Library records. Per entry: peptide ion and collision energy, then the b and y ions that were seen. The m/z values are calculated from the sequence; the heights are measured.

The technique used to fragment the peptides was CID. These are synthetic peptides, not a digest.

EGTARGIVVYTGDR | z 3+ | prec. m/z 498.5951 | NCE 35
175.119	110	y1
224.611	40	y4^2
258.132	10	b5^2
288.119	20	b3
290.146	60	y2
306.143	300	y5^2
343.185	40	b7^2
347.167	549	y3
355.677	230	y6^2
359.156	60	b4
392.719	170	b8^2
405.211	210	y7^2
442.253	260	b9^2
448.215	539	y4
461.753	50	y8^2
490.264	100	y9^2
515.257	190	b5
523.785	220	b10^2
568.315	30	y10^2
572.279	10	b6
574.309	250	b11^2
602.820	30	b12^2
603.833	40	y11^2
611.278	999	y5
654.357	50	y12^2
660.333	40	b13^2
682.868	20	y13^2
685.363	50	b7
710.347	410	y6
784.431	90	b8
809.415	130	y7
883.500	60	b9

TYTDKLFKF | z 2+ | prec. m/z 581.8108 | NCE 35
166.086	10	y1
265.118	310	b2
277.670	40	y4^2
294.181	160	y2
341.718	20	y5^2
366.166	50	b3
435.224	10	b7^2
441.250	260	y3
449.755	300	y7^2
481.193	90	b4
499.271	190	b8^2
531.287	180	y8^2
554.334	110	y4
609.288	50	b5
682.429	210	y5
722.372	170	b6
797.456	180	y6
869.440	460	b7
898.503	999	y7
997.535	100	b8
1061.567	10	y8

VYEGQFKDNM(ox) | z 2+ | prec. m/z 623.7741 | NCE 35
263.139	529	b2
280.096	90	y2
392.182	210	b3
395.123	90	y3
399.676	20	y6^2
449.203	70	b4
484.230	20	b8^2
492.708	210	y8^2
523.218	390	y4
541.251	130	b9^2
574.240	330	y9^2
577.262	270	b5
670.286	699	y5
724.330	170	b6
798.345	160	y6
852.425	70	b7
855.367	989	y7
967.452	280	b8
984.409	999	y8
1081.495	240	b9
1147.472	20	y9